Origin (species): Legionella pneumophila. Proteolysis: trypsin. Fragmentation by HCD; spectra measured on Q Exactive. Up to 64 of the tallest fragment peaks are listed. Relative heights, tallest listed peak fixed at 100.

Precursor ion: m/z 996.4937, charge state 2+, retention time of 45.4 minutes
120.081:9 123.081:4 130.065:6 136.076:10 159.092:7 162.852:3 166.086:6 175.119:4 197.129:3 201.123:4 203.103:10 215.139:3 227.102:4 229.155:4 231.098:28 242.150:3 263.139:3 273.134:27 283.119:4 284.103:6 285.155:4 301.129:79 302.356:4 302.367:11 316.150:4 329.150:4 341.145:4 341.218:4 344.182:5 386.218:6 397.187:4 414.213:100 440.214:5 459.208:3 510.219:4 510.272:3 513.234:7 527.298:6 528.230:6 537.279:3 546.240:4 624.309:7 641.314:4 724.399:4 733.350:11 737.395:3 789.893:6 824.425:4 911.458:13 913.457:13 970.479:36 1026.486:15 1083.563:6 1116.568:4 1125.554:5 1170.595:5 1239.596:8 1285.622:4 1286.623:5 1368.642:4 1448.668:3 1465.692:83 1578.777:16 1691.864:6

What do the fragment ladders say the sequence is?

The neutral mass calculated from the precursor m/z 996.4937 and charge 2+ is 1990.973 Da.

y ions read from the C-terminal end; the starting point is water plus a proton (19.018):
y1 175.119: +156.101 = R
y? 537.279: +362.160 = an unread stretch
y? 624.309: +87.030 = S
y? 737.395: +113.086 = L/I
y? 824.425: +87.030 = S
y? 911.458: +87.033 = S
y? 1026.486: +115.028 = D
y? 1125.554: +99.068 = V
y? 1239.596: +114.042 = N
y? 1368.642: +129.046 = E
y? 1465.692: +97.050 = P
y? 1578.777: +113.085 = L/I
y? 1691.864: +113.087 = L/I
Gap between the last y ion and the whole peptide (MH+): 300.12 = possibly H + Y, or N + W (order not shown)

b ions in order from the N-terminus, measured from a proton (1.007):
b2 301.129: +300.122 = possibly H + Y, or N + W (order not shown)
b3 414.213: +113.084 = L/I
b4 527.298: +113.085 = L/I

What the steps support is [300.122]LLPENVDSSLS[362.160]R; they leave the rest open. L is written for L/I.

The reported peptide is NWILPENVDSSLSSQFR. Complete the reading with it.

Gap 300.122 -> NW (300.122)
Gap 362.160 -> SQF (362.159)
Whole peptide: calculated 1990.975 Da, measured 1990.973.

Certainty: secure, 99%
Interpreted peaks: [(414.21, "b3"), (1465.69, "y13"), (301.13, "b2"), (273.13, "a2"), (1578.78, "y14"), (1026.49, "y9"), (911.46, "y8"), (733.35, "y13(2+)"), (120.08, "imm F"), (1239.60, "y11"), (159.09, "imm W"), (624.31, "y5"), (527.30, "b4"), (386.22, "a3"), (284.10, "b2-17"), (789.89, "y14(2+)"), (1691.86, "y15"), (1125.55, "y10"), (440.21, "internal PENV"), (341.15, "internal PEN"), (397.19, "b3-17"), (1368.64, "y12"), (824.43, "y7"), (227.10, "internal PE"), (175.12, "y1"), (283.12, "b2-18"), (201.12, "internal SL"), (737.40, "y6"), (1448.67, "y13-17"), (510.27, "b4-17"), (537.28, "y4")]